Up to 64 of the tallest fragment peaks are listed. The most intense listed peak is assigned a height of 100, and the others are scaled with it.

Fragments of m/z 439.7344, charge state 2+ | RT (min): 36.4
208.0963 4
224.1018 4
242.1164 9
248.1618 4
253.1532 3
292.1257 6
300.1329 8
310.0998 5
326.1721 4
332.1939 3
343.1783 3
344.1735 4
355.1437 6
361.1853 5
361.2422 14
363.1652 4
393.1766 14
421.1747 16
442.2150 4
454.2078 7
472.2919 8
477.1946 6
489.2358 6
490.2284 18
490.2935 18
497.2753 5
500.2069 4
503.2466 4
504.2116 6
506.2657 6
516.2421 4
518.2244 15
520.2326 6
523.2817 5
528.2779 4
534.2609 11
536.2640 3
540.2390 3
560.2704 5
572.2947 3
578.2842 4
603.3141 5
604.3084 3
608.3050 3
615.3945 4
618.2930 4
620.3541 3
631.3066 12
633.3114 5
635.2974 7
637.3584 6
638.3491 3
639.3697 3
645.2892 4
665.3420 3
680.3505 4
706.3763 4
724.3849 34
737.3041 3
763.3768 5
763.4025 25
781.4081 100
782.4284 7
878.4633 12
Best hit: PGSFELTK
ID confidence: 99%
Next best: nothing close
PTMs: none; Theoretical neutral mass: 877.4545 Da; Precursor neutral mass: 877.454 Da
Annotated peaks: 781.4081 -> y7+, 724.3849 -> y6+, 763.4025 -> y7-H2O+, 490.2284 -> a5+, 490.2935 -> y4+, 421.1747 -> internal GSFE, 518.2244 -> b5+, 361.2422 -> y3+, 878.4633 -> prec+, 631.3066 -> b6+, 242.1164 -> b3+, 637.3584 -> y5+, 603.3141 -> a6+, 224.1018 -> b3-H2O+, 500.2069 -> b5-H2O+, 248.1618 -> y2+, 706.3763 -> y6-H2O+

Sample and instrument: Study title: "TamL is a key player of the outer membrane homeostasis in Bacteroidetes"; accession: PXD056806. The sample under study is from Flavobacterium johnsoniae. Sample conditions: medium: CYE medium. Protease for the digest: trypsin. Mass spectrometer used: timsTOF Pro.